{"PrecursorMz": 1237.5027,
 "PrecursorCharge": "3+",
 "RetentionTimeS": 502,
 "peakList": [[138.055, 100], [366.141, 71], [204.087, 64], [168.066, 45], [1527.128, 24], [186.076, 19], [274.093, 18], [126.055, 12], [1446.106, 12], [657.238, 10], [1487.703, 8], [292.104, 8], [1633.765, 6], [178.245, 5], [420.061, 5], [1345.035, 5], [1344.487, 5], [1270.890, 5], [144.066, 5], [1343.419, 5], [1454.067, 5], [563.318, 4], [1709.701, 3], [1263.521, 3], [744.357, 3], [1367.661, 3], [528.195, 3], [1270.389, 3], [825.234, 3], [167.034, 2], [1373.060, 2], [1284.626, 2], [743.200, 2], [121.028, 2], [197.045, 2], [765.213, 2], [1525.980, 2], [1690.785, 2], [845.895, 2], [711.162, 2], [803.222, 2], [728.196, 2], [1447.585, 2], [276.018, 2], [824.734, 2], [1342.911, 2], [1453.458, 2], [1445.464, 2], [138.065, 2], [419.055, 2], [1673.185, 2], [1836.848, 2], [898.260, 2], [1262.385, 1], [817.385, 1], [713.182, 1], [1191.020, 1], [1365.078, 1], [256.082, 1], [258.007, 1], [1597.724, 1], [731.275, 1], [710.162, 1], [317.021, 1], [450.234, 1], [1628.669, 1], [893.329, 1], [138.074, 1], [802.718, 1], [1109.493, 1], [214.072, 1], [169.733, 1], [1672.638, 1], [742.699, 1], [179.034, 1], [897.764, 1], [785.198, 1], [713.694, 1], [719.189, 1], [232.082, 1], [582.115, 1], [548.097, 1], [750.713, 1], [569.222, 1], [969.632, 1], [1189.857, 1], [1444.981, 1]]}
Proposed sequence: YKN(HexNAc5Hex6Fuc1NeuAc1)NSDISSTR at M+1
How sure: good, 90%
Mods: an N-glycan of composition HexNAc5Hex6Fuc1NeuAc1 on N3
Chemical formula: C145H237N23O88
Theoretical neutral mass: 3708.4777 Da
Matched intensity: 69%
Backbone bonds with an ion: 2 of 10
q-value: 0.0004
From protein: Immunoglobulin heavy constant mu (IGHM, P01871)
Protein positions: 44-54
Residues whose order the peaks leave open: Y1-D6, S8-R11
Fragment assignments: HexNAc fragment oxonium at 138.055; b2-17^2 at 138.074; HexNAc fragment oxonium at 144.066; HexNAc-2H2O oxonium at 168.066; HexNAc-H2O oxonium at 186.076; HexNAc oxonium at 204.087; NeuAc-H2O oxonium at 274.093; NeuAc oxonium at 292.104; HexHexNAc oxonium at 366.141; y4 at 450.234; Hex2HexNAc oxonium at 528.195; y5 at 563.318; HexHexNAcNeuAc oxonium at 657.238; Y1^2 at 744.357; b7-18 at 817.385; Y2^2 at 845.895; Y0 at 1284.626; Y1 at 1487.703; Y1+Fuc at 1633.765; Y2 at 1690.785; Y2+Fuc at 1836.848

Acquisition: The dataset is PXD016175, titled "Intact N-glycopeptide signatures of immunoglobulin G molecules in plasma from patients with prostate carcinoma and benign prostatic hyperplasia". The sample was taken from Homo sapiens. The sample: material: blood plasma, purified IgG; clinical group: benign prostatic hyperplasia; extract: HILIC N-glycopeptide enrichment. Digest: trypsin. Spectra were recorded on Orbitrap Fusion Lumos using HCD fragmentation.